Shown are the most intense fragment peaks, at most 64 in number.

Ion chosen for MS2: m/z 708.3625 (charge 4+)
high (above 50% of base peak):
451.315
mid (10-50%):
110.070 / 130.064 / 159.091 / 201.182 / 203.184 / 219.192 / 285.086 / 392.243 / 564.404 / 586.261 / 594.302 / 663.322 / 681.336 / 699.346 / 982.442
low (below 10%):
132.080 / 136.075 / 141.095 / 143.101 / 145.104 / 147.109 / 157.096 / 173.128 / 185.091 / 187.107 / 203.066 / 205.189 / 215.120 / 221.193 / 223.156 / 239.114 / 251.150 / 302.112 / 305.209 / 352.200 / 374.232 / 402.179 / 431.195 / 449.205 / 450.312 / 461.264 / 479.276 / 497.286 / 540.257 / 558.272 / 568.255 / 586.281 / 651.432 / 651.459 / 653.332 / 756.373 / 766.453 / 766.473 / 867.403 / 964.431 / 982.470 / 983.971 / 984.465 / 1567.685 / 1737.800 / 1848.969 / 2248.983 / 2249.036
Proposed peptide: (itraq8)-SSN(deam)SWDPSYTHIGIDVN(deam)SIK(itraq8), fairly high, 95%
Chemical formula: C111[13C]14H192N30[15N]2O42 | Calculated monoisotopic mass: 2829.4282 Da | Mass error: -2.6 ppm | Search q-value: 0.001 | Protein: Legume lectin domain-containing protein (Ahy_A09g041451, A0A445BCT0) | Stretches of unproven order: P7-H11, I12-G13, I14-V16
Annotated peaks:
immonium H	110.070
immonium Y	136.075
internal PS-CO	157.096
immonium W	159.091
internal PS	185.091
internal SN(deam)	203.066
internal HI-CO	223.156
internal TH	239.114
internal HI	251.150
internal WD	302.112
intact tag	305.209
b1	392.243
internal PSYT	449.205
y1	451.315
b2-H2O	461.264
b2	479.276
y2	564.404
internal PSYTH	586.261
b3	594.302
y3	651.432
b4-H2O	663.322
b4	681.336
internal PSYTHI	699.346
y4	766.453
b5	867.403
b6-H2O	964.431
b6	982.442
b11	1567.685
b13	1737.800
y14	1848.969
b18-H2O	2249.036

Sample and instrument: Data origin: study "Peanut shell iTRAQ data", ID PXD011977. Sample organism: Arachis hypogaea. The sample: run type: fraction series; material: shell; extract: high-pH reversed-phase peptide fraction; itraq channels: mixed treatment conditions. The enzyme used for digestion was trypsin. Measurements were performed with TripleTOF 5600 as the instrument.